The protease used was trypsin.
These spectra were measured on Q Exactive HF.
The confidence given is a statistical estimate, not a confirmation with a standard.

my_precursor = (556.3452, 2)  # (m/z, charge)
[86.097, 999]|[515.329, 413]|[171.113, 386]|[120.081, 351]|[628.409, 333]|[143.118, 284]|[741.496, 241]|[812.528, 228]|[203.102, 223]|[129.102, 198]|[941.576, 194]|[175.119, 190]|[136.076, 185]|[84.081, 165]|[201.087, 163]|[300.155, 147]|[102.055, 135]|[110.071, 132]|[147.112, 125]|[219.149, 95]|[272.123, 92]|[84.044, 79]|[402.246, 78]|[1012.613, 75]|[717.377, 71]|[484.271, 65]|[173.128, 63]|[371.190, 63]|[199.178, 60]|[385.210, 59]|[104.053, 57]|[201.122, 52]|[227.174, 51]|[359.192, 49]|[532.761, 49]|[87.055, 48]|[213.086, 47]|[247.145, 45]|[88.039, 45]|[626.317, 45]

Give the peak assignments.
m/z 86.097: Imm-L/I
m/z 515.329: y(4)
m/z 171.113: b(2)
m/z 628.409: y(5)
m/z 143.118: a(2)
m/z 741.496: y(6)
m/z 812.528: y(7)
m/z 941.576: y(8)
m/z 175.119: y(1)
m/z 201.087: AE internal
m/z 300.155: b(3)
m/z 102.055: Imm-E
m/z 272.123: AEA internal
m/z 84.044: Imm-E-18
m/z 402.246: y(3)
m/z 1012.613: y(9)
m/z 484.271: b(5)
m/z 371.190: b(4)
m/z 199.178: LI-28 internal
m/z 385.210: AEAL internal
m/z 227.174: LI internal

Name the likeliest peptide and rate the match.
VAEALILQVR (firm, 99%)

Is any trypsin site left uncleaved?
No site was missed.

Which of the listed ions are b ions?
b2, b3, b4 and b5.